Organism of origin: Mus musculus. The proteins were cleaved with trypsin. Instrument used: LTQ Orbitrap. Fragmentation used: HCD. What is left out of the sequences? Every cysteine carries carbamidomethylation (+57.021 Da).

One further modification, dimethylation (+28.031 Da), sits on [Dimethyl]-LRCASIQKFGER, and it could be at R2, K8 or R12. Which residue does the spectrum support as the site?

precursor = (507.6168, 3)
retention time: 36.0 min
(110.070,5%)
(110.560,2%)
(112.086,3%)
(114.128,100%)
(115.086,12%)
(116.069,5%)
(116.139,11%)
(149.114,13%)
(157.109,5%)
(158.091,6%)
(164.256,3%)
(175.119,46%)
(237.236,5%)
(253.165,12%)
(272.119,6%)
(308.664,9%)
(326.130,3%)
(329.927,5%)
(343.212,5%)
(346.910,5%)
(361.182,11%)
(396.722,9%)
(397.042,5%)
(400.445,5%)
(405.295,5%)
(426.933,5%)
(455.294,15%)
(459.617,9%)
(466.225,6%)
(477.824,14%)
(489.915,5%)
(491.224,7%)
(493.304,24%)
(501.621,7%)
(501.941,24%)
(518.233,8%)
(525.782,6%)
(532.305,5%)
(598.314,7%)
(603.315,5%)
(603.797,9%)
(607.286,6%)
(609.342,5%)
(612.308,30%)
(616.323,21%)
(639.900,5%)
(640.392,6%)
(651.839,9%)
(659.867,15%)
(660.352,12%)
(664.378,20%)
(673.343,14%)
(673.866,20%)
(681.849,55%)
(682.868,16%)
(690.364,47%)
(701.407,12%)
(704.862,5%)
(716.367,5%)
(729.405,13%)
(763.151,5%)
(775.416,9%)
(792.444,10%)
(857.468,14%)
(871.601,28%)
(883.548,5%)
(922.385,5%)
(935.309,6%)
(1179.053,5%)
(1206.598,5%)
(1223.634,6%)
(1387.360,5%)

Judged by y1 at 175.119, y3 at 361.182 and b11++ at 673.866, the fit is to K8 and not to R12. Agreement with y10++ at 612.308, b5 at 616.323 and y5 at 664.378 is found for K8 but not for R2. Answer: K8 ([Dimethyl]-LRCASIQK[Dimethyl]FGER).

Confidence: probable
What each peak is:
112.086  imm(R-NH3)
114.128  a1
157.109  y1-H2O
158.091  y1-NH3
175.119  y1
308.664  b5++
361.182  y3
396.722  y6++
491.224  y4-NH3
501.621  p-H2O+++
501.941  p-NH3+++
532.305  y9++
598.314  b5-H2O
603.315  y10-H2O++
603.797  y10-NH3++
609.342  b10++
612.308  y10++
616.323  b5
664.378  y5
673.866  b11++
681.849  y11-NH3++
690.364  y11++
729.405  b6
775.416  y6-NH3
792.444  y6
857.468  b7
1206.598  y10-NH3
1223.634  y10